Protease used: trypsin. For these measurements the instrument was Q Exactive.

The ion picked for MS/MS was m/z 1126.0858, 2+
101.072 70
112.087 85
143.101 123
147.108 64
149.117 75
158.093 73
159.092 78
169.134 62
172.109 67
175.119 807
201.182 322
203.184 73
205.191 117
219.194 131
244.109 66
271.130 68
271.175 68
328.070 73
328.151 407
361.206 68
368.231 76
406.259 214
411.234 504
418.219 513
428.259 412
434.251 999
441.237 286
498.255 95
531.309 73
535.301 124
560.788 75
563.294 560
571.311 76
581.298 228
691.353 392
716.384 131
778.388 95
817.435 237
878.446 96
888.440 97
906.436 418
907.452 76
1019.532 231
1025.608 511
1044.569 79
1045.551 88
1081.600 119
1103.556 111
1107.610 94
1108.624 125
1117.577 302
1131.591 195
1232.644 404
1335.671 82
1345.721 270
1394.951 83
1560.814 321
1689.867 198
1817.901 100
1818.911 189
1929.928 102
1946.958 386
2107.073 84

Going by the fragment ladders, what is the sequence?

The precursor, m/z 1126.0858 with charge state 2+, has neutral mass 2250.157 Da.

y-ion ladder, read starting at the C-terminus, from H2O plus a proton (19.018):
y1 175.119: +156.101 = R
y3 418.219: +243.100 = a gap that could be D + Q, or E + N, or G + W
y4 531.309: +113.090 = L/I
y6 716.384: +185.075 = a gap that could be A + N, or G + Q
y7 817.435: +101.051 = T
y9 1044.569: +227.134 = a gap that could be A + R, or L/I + N, or Q + V
y10 1131.591: +87.022 = S
y11 1232.644: +101.053 = T
y12 1345.721: +113.077 = L/I
y14 1560.814: +215.093 = a gap that could be N + T, or Q + S
y16 1817.901: +257.087 = a gap that could be C(+57.02) + P, or E + Q
Mass difference, last y ion to MH+: 433.26 = E with the terminal +304.21

From the N-terminus, the b series, with one proton (1.007) as its origin:
b1 434.251: +433.244 = E with the terminal +304.21
b2 563.294: +129.043 = E
b3 691.353: +128.059 = Q
b4 778.388: +87.035 = S
b5 906.436: +128.048 = Q
b6 1019.532: +113.096 = L/I
b? 1335.671: +316.139 = a gap that could be C(+57.02) + R

Joining the ladders at b 1335.671 and y 1044.569: 128.07 = Q
Joining the ladders at b 1335.671 and y 817.435: 99.07 = V

These steps get as far as (itraq8)-EEQSQLTSQVT(185.075 Da)L(243.100 Da)R, leaving the gaps open. Read L as L or I.

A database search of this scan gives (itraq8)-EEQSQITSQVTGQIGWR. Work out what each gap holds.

185.075: GQ, 185.080 by calculation
243.100: GW, 243.101 by calculation
Whole peptide: calculated 2250.155 Da, measured 2250.157.

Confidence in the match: very strong
Annotation: 101.072 (immonium Q); 112.087 (immonium R-NH3); 158.093 (y1-NH3); 159.092 (immonium W); 175.119 (y1); 244.109 (internal GW); 406.259 (a1); 418.219 (y3); 434.251 (b1); 531.309 (y4); 535.301 (a2); 563.294 (b2); 691.353 (b3); 716.384 (y6); 778.388 (b4); 817.435 (y7); 878.446 (a5); 888.440 (b5-H2O); 906.436 (b5); 1019.532 (b6); 1044.569 (y9); 1103.556 (b7-NH3); 1117.577 (precursor-NH3++); 1131.591 (y10); 1232.644 (y11); 1335.671 (b9); 1345.721 (y12); 1560.814 (y14); 1817.901 (y16); 1818.911 (y16 iso1)